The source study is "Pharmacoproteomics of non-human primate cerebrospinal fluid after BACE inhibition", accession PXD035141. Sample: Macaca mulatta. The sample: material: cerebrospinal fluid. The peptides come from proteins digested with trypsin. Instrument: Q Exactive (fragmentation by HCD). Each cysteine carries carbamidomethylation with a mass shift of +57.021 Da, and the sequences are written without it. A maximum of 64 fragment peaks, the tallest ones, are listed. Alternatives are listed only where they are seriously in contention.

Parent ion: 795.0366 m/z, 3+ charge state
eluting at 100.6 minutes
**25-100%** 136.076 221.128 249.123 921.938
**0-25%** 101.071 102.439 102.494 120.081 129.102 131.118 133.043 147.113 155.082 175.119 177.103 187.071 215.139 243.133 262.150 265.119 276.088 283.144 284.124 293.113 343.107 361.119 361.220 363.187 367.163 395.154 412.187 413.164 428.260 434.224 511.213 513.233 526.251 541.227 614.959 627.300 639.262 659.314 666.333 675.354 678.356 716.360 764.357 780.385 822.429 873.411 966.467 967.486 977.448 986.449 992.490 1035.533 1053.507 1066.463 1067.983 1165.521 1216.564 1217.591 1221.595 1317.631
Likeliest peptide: TFYEPGEEITYSCKPGYVSR (99%)
PTMs: only the fixed ones
Calculated mass: 2382.0838 Da
Cleavages seen: 13 of 19
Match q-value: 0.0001
Neutral mass: 2382.088 Da
Order not shown by the fragments: T1-F2, G6-E7, E8-I9, C13-K14, P15-Y17
Fragment annotation: 120.081 imm F, 133.043 imm C(cam), 136.076 imm Y, 155.082 internal-PG, 175.119 y1, 187.071 internal-GE, 215.139 internal-IT, 221.128 a2, 243.133 internal-EI, 249.123 b2, 262.150 y2, 265.119 internal-TY, 284.124 internal-EPG, 293.113 internal-YE, 361.220 y3, 412.187 b3, 413.164 internal-EPGE, 513.233 a4, 526.251 internal-PGEEI, 541.227 b4, 627.300 internal-PGEEIT, 659.314 y11(2+), 678.356 y6, 780.385 y13(2+), 873.411 y15(2+), 921.938 y16(2+), 966.467 y8, 977.448 y17-H2O(2+), 986.449 y17(2+), 1053.507 y9, 1066.463 b9, 1067.983 y18(2+), 1216.564 y10, 1317.631 y11